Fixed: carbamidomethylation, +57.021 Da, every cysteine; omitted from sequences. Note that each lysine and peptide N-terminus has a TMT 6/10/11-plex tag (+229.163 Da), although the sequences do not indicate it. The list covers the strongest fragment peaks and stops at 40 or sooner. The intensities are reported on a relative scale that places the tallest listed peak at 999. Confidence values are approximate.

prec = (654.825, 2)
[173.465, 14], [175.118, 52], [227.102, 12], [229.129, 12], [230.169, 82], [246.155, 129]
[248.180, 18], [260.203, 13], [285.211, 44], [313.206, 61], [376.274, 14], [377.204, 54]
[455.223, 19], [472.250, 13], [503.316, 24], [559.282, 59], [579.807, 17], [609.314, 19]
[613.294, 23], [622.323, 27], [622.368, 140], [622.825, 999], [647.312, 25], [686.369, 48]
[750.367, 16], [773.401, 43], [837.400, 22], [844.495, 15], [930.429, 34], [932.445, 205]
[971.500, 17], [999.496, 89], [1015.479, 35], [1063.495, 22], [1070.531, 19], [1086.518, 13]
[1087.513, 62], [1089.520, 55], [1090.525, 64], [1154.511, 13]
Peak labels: y1 175.118, y2-17 229.129, cleaved tag 230.169, y2 246.155, b1 377.204, y4-17 455.223, y4 472.250, y5 559.282, parent-64(2+) 622.825, b4-64 686.369, b4 750.367, b5-64 773.401, b5 837.400, y8 932.445, b7-64 999.496, b7 1063.495, b8-64 1070.531
Candidate: M(+15.99)PFESPEAR
Match confidence: 0.99
Modifications: oxidation on M1; Formula: C54[13C]4H90N13[15N]O18S; Bonds covered: 5 of 8; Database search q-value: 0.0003; Residues the ladder does not order: P2-E4, P6-E7

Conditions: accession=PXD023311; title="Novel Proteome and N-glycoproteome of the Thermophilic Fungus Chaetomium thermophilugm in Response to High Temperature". Sampled organism(s): Thermochaetoides thermophila. Experimental condition: strain: CGMCC 3.17990; material: mycelium; medium: CCM medium; time: 3 days growth; temperature: 30, 50 and 55 °C mixed in one TMT set; fraction: 8. Digest: trypsin. Acquisition: HCD on Q Exactive Plus.